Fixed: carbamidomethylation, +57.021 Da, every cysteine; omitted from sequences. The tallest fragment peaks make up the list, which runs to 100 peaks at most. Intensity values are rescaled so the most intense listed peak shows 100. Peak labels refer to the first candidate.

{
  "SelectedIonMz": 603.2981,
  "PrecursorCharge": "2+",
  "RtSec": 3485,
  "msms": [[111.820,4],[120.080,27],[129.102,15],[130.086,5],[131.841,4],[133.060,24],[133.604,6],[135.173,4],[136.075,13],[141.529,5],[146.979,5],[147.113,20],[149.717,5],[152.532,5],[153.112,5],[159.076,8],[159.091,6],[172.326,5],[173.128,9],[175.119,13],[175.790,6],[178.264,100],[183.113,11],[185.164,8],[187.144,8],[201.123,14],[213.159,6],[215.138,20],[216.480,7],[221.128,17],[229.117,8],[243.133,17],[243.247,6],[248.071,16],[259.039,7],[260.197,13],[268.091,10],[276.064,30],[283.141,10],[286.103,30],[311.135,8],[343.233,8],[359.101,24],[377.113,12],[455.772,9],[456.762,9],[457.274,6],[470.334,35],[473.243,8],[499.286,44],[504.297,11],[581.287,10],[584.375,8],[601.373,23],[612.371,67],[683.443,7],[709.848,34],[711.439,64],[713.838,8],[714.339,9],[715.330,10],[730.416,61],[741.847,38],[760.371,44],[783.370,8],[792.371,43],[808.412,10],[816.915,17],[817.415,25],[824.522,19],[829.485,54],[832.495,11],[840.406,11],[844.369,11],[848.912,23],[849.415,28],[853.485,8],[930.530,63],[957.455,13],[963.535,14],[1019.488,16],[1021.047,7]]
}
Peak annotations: [(129.102, "y1-H2O"), (130.086, "y1-NH3"), (147.113, "y1"), (248.071, "a2"), (260.197, "y2"), (276.064, "b2"), (359.101, "b3-H2O"), (377.113, "b3"), (456.762, "y8-H2O^2"), (470.334, "y4"), (601.373, "y5"), (730.416, "y6"), (829.485, "y7"), (930.530, "y8")]
Interpretation: DCTVEMPILK
Confidence in the match: near certain
Mods: only the fixed ones
Chemical formula: C51H88N12O17S2
Bonds covered: 7 of 9
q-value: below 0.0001
Measured neutral mass: 1204.582 Da
Likely interfering peptide: KGDVVIVLTGWRPGSGFTNTM(+15.99)R, 4+, precursor 602.57. Ions: y1 175.119, b5 499.286, b6 612.371, b7 711.439, b8 824.522

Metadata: Sample conditions: organism: Papio (baboon). The enzyme used for digestion was trypsin. The spectra come from Orbitrap Fusion Lumos, and fragmentation was by HCD.